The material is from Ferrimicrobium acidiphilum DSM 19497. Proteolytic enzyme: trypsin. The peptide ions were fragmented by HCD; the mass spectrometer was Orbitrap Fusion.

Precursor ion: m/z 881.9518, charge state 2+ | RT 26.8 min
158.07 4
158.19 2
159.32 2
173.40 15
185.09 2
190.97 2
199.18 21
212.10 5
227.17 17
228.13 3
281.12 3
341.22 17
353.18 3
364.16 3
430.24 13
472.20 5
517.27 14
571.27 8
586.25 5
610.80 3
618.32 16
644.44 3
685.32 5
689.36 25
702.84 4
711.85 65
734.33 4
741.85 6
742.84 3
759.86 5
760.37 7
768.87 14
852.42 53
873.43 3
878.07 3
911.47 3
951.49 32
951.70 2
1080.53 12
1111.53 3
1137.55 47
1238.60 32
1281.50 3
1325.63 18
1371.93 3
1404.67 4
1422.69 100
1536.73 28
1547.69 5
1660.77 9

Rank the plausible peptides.
1. IINPSTGEVYATSPASR - secure, 99%

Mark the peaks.
mz,ion
185.09,internal PS
199.18,a2
212.10,internal NP
227.17,b2
228.13,internal IN
341.22,b3
430.24,y4
472.20,internal PSTGE
517.27,y5
571.27,internal PSTGEV
610.80,y12-H2O^2+
618.32,y6
689.36,y7
702.84,y14-H2O^2+
711.85,y14^2+
759.86,y15-H2O^2+
760.37,y15-H2O^2+ isotope
768.87,y15^2+
852.42,y8
873.43,precursor-NH3^2+
951.49,y9
1080.53,y10
1137.55,y11
1238.60,y12
1325.63,y13
1404.67,y14-H2O
1422.69,y14
1536.73,y15

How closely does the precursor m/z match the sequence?
Compared with the calculated m/z (881.9521), the error amounts to -0.4 ppm.